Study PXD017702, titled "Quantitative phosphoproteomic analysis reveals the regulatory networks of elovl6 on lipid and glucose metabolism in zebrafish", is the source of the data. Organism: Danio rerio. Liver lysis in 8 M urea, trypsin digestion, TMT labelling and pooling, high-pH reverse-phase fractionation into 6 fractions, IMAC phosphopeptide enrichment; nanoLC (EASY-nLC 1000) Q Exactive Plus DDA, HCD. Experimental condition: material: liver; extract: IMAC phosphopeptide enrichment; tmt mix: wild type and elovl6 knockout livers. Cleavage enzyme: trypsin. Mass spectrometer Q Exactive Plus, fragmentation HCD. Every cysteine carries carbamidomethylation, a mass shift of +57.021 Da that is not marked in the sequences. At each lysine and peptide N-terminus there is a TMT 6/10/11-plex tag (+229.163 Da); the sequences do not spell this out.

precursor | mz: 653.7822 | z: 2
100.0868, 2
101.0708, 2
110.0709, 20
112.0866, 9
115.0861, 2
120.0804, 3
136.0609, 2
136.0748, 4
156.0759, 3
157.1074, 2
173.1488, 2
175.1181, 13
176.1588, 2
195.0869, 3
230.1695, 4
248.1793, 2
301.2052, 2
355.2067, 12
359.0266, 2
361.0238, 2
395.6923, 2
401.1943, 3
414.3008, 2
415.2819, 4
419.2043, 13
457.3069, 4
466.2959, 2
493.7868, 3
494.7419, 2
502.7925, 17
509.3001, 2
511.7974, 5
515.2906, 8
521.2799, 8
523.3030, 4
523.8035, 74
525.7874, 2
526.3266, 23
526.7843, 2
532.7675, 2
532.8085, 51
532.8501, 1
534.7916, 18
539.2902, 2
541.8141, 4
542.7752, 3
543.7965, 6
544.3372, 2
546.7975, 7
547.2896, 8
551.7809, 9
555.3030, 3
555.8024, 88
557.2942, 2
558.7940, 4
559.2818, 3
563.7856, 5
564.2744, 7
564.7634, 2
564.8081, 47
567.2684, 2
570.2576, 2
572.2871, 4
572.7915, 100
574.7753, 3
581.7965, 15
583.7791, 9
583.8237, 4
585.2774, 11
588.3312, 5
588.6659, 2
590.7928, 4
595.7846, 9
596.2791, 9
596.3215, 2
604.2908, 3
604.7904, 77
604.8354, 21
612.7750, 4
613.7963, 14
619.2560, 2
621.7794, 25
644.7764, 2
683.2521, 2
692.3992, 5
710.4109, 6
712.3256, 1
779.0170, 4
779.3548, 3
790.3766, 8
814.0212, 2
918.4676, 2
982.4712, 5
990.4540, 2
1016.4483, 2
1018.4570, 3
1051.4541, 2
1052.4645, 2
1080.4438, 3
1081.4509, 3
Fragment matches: 175.1181 (y1), 419.2043 (y3), 683.2521 (y5), 301.2052 (b1), 457.3069 (b2), 157.1074 (y1-H2O), 355.2067 (y3-CH4SO), 401.1943 (y3-H2O), 585.2774 (y5-H3PO4), 619.2560 (y5-CH4SO), 526.3266 (b3-H3PO4), 790.3766 (b5-H3PO4), 395.6923 (b5-H3PO4²⁺), 604.7904 (prec-H3PO4²⁺), 621.7794 (prec-CH4SO²⁺), 644.7764 (prec-H2O²⁺), 112.0866 (imm. R-NH3), 230.1695 (tag ion)
Interpretation: ARS[Phospho]PS[Phospho]PM[Oxidation]R, 99%
Formula: C44[13C]4H86N15[15N]O20P2S
Calculated monoisotopic mass: 1305.5505 Da
Mass error: -0.5 ppm
Bonds covered: 5 of 7
Protein: Calcium-regulated heat-stable protein 1 (carhsp1, A0A8M1PFD0)
Observed mass: 1305.550 Da
Order not shown by the fragments: P4-S5, P6-M7